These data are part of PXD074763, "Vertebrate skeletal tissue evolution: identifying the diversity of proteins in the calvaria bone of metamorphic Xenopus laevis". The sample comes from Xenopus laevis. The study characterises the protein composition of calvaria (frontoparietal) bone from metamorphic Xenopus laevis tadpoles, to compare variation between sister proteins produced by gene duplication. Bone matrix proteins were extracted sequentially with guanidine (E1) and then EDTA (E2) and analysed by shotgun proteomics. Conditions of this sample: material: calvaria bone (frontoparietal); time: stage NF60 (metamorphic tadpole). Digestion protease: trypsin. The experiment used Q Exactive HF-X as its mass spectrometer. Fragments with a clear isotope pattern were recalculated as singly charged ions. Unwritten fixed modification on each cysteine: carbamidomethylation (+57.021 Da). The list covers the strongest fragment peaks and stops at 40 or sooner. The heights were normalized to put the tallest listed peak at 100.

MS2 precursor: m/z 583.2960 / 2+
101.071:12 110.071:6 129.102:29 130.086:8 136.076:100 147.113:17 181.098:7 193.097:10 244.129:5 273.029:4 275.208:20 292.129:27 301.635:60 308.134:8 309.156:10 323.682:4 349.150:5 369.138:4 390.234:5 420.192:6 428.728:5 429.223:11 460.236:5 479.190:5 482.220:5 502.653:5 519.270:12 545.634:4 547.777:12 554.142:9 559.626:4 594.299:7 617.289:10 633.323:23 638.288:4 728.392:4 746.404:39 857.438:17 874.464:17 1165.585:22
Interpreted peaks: a2+ = 101.071, y1-H2O+ = 129.102, y1-NH3+ = 130.086, immonium Y = 136.076, y1+ = 147.113, int(DK) = 244.129, y2+ = 275.208, b3+ = 292.129, int(GYQ) = 349.150, y3+ = 390.234, b4+ = 420.192, y7-H2O++ = 428.728, y7-NH3++ = 429.223, y9++ = 547.777, y5+ = 633.323, y6-H2O+ = 728.392, y6+ = 746.404, y7-NH3+ = 857.438, y7+ = 874.464, prec+ = 1165.585
Putative peptide: AGYQLNEDKK
Estimated confidence: very strong, 99%
Alternatives: none found
Mods: none
Precursor error: -0.0 ppm
Intensity explained: 68%
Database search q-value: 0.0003
Observed mass: 1164.577 Da
Order taken from the database: G2-Y3, N6-E7